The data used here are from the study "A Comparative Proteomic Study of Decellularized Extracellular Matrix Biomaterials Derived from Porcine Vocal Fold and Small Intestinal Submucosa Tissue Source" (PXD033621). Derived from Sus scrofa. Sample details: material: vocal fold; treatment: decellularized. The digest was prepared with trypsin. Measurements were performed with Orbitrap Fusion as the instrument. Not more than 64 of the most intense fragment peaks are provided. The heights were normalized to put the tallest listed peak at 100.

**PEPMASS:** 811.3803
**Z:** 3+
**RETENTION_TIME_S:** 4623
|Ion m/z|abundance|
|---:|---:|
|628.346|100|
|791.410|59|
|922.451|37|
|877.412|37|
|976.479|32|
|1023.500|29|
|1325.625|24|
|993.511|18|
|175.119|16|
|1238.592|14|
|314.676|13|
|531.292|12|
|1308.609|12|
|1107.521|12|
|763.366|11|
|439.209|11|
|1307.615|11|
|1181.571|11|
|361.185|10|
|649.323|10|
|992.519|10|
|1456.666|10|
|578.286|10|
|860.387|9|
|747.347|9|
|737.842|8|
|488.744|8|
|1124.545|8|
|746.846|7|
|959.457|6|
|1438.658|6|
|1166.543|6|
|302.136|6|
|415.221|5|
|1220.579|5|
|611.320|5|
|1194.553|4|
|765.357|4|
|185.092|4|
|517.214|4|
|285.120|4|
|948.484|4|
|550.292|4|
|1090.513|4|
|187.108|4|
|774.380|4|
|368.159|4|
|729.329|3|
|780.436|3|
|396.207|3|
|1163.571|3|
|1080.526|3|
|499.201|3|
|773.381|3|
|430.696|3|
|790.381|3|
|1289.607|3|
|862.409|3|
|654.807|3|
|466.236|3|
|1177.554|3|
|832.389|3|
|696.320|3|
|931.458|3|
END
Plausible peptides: {"K[Carboxymethyl]DLYANNVMSGGTTMYPGIADR": 0.75}
Precursor neutral mass: 2431.119 Da
Fragment annotation: 175.119 (y1 +R); 361.185 (y3 +AD); 531.292 (y5 +GI); 628.346 (y6 +P); 314.676 (y6^2+); 791.410 (y7 +Y); 396.207 (y7^2+); 922.451 (y8 +M); 1023.500 (y9 +T); 1124.545 (y10 +T); 1181.571 (y11 +G); 1238.592 (y12 +G); 1325.625 (y13 +S); 1456.666 (y14 +M); 302.136 (b2 +K[Carboxymethyl]D); 415.221 (b3 +L); 578.286 (b4 +Y); 649.323 (b5 +A); 763.366 (b6 +N); 877.412 (b7 +N); 439.209 (b7^2+); 976.479 (b8 +V); 488.744 (b8^2+); 1107.521 (b9 +M); 1194.553 (b10 +S); 1308.609 (b12 +GG); 654.807 (b12^2+); 611.320 (y6-NH3); 774.380 (y7-NH3); 1220.579 (y12-H2O); 1307.615 (y13-H2O); 1438.658 (y14-H2O); 860.387 (b7-NH3); 430.696 (b7-NH3^2+); 959.457 (b8-NH3); 696.320 (b13-H2O^2+); 746.846 (b14-H2O^2+); 550.292 (a4); 948.484 (a8); 747.347 (b14-H2O^2+ 13C)